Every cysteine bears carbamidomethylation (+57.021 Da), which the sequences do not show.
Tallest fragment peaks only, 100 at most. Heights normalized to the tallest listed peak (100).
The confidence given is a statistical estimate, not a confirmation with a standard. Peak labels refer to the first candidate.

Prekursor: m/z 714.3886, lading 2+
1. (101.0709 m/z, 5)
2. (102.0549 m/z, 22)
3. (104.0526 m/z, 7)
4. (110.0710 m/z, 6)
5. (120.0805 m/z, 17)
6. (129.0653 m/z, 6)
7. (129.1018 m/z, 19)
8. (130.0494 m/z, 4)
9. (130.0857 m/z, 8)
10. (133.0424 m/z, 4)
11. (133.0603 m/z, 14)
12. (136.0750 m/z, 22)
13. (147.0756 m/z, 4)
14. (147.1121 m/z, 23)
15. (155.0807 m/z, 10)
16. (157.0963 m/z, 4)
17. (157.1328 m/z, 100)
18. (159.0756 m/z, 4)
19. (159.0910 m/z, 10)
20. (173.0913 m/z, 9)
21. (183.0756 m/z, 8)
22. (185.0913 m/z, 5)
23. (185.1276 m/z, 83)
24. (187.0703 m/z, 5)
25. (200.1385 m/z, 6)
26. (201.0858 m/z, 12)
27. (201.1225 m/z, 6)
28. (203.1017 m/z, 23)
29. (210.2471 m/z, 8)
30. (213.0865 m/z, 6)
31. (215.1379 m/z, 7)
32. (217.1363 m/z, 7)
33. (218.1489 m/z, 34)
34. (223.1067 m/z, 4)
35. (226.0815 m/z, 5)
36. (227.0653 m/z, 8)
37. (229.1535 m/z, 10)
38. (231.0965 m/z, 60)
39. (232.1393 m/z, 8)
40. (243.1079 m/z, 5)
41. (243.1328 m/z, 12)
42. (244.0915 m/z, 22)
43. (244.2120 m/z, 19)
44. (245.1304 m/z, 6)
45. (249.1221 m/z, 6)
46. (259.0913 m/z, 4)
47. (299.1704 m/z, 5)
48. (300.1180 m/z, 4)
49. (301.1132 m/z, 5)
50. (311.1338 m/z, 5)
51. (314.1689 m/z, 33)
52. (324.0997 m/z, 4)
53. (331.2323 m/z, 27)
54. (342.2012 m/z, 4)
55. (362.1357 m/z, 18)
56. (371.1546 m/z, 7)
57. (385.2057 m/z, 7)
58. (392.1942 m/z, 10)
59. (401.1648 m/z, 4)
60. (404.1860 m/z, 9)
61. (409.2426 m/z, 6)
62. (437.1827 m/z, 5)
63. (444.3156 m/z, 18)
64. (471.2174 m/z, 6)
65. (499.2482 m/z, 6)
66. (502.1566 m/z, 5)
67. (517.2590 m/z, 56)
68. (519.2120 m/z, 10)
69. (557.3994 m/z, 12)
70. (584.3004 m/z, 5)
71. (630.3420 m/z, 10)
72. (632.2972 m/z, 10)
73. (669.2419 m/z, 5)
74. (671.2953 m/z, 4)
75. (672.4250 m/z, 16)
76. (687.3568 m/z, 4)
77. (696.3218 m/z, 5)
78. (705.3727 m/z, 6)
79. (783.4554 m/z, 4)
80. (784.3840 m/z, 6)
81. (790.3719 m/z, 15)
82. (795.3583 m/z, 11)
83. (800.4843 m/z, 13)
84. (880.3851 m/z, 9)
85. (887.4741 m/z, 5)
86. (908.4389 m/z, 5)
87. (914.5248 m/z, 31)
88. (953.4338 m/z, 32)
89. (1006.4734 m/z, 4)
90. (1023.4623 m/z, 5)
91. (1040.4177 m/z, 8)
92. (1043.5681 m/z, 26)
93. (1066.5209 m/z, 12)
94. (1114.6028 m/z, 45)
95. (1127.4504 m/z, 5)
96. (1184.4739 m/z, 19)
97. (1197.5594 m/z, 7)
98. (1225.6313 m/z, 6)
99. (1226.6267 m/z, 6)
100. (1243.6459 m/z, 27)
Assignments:
147.1121: y_1 +K
218.1489: y_2 +A
331.2323: y_3 +L
444.3156: y_4 +L
557.3994: y_5 +L
672.4250: y_6 +D
800.4843: y_7 +Q
914.5248: y_8 +N
1043.5681: y_9 +E
1114.6028: y_10 +A
1243.6459: y_11 +E
185.1276: b_2 +AL
314.1689: b_3 +E
385.2057: b_4 +A
129.1018: y_1-18
130.0857: y_1-17
200.1385: y_2-18
201.1225: y_2-17
783.4554: y_7-17
1225.6313: y_11-18
1226.6267: y_11-17
157.1328: a_2
173.0913: EA-28 internal
183.0756: EA-18 internal
201.0858: EA internal
215.1379: LE-28 internal
226.0815: EN-18 internal
243.1079: NQ internal
243.1328: LE internal
244.0915: EN internal
342.2012: DLL internal
471.2174: NQDL internal
101.0709: immonium Q
102.0549: immonium E
Peptide: ALEAENQDLLLAK
Reliability: 99%
Modifications: none; Calculated monoisotopic mass: 1426.7668 Da; Error: -2.9 ppm; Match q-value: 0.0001; Protein: Rootletin-like isoform X1 (LOC116290534, A0A6P8HCS5); Measured neutral mass: 1426.763 Da; Peptide ends: one end was not made by the enzyme

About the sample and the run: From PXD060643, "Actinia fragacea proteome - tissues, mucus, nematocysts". This one is from Actinia fragacea. Conditions of this sample: extract: SDT buffer protein extract, trypsin digest. The protease used was trypsin. The mass spectrometer used was Q Exactive HF, with HCD as the fragmentation method.